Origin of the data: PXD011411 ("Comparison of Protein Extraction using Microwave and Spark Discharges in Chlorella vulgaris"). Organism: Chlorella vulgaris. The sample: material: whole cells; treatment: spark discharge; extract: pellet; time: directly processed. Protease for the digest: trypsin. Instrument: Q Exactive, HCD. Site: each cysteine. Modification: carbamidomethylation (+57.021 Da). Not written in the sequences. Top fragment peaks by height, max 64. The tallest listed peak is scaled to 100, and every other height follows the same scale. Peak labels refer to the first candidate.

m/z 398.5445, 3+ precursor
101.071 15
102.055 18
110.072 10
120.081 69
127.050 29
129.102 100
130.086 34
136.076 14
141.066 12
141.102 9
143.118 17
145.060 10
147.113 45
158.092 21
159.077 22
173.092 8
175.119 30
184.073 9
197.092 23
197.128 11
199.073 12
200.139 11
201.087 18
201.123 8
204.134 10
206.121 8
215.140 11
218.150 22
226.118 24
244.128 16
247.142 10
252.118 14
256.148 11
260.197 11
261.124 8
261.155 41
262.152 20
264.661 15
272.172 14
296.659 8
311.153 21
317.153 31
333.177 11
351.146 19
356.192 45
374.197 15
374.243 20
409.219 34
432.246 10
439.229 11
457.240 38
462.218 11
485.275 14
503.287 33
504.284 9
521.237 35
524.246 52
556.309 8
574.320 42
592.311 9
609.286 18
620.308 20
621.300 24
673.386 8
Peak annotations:
147.113 y1
261.155 y2
374.243 y3
503.287 y4
574.320 y5
673.386 y6
374.197 b4
521.237 b5
261.124 b5²⁺
620.308 b6
129.102 y1-H2O
130.086 y1-NH3
244.128 y2-NH3
485.275 y4-H2O
556.309 y5-H2O
356.192 b4-H2O
457.240 b5-CH4SO
252.118 b5-H2O²⁺
592.311 a6
102.055 Imm-E
Interpretation: KGTSM(ox)VAELNK
Confidence in the match: 0.99
Monoisotopic mass: 1192.6122 Da
Precursor neutral mass: 1192.612 Da